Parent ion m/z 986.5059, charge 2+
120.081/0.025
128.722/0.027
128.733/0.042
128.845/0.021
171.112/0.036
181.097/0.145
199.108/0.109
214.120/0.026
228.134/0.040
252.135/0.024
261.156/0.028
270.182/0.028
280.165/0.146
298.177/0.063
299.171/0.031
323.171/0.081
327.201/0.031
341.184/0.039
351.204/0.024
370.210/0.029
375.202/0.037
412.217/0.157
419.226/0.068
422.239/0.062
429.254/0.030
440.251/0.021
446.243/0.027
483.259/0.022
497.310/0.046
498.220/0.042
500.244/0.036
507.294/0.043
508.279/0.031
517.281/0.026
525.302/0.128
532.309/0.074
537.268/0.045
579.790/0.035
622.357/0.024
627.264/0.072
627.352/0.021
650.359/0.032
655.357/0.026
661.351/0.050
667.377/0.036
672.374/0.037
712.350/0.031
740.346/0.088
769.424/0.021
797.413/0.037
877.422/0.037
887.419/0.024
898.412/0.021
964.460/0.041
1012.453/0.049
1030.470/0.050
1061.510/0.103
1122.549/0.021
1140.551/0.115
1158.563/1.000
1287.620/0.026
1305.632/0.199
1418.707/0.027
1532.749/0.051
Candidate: AAPTVNLFPPSSEELGTNK 99%
Bond coverage: 12 of 18
Interpreted peaks: 120.08: Imm-F | 171.11: LG internal | 181.10: PT-H2O internal | 199.11: PT internal | 214.12: VN internal | 228.13: NL internal | 261.16: y(2) | 280.17: PTV-H2O internal | 298.18: PTV internal | 323.17: b(4)-H2O | 327.20: VNL internal | 341.18: b(4) | 375.20: NLF internal | 412.22: PTVN internal | 419.23: y(4) | 422.24: b(5)-H2O | 440.25: b(5) | 498.22: PPSSE internal | 525.30: PTVNL internal | 532.31: y(5) | 537.27: b(6)-NH3 | 579.79: y(11)++ | 627.26: PPSSEE internal | 650.36: b(7)-NH3 | 661.35: y(6) | 667.38: b(7) | 672.37: PTVNLF internal | 797.41: b(8)-NH3 | 877.42: y(8) | 964.46: y(9) | 1061.51: y(10) | 1140.55: y(11)-H2O | 1158.56: y(11) | 1287.62: y(12)-H2O | 1305.63: y(12) | 1418.71: y(13) | 1532.75: y(14)

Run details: The sample is from Sus scrofa domesticus. Sample details: strain: primary endometrial cells; material: extracellular vesicles from cell culture medium; medium: DMEM without fetal bovine serum. Peptides were generated by digestion with trypsin. Data acquired on Q Exactive.